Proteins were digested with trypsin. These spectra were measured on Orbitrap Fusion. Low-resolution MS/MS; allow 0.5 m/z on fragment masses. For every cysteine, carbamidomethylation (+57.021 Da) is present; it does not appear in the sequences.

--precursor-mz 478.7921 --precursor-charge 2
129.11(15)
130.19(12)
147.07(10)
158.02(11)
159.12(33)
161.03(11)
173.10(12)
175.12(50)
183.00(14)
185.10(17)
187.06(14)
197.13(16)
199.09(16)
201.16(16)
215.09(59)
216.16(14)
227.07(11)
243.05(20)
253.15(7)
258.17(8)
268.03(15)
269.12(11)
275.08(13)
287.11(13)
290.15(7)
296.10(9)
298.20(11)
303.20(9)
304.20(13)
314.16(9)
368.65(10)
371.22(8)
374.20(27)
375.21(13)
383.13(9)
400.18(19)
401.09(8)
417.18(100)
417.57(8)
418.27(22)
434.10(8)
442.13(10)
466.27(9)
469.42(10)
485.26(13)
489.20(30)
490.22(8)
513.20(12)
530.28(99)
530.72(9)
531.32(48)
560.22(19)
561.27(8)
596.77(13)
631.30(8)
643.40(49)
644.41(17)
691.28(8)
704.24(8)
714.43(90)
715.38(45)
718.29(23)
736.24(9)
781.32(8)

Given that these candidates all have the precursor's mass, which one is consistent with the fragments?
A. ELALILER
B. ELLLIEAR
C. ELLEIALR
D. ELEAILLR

Pick A, ELALILER.

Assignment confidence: probable
Other candidates: EIAILIER, outside chance
Ions assigned (first sequence):
y1 175.12
y2 304.20
y3 417.18
y4 530.28
y5 643.40
y6 714.43
b2 243.05
b3 314.16
y1-17 158.02
y2-17 287.11
y3-17 400.18
b3-18 296.10
a2 215.09
y5+i 644.41
y6+i 715.38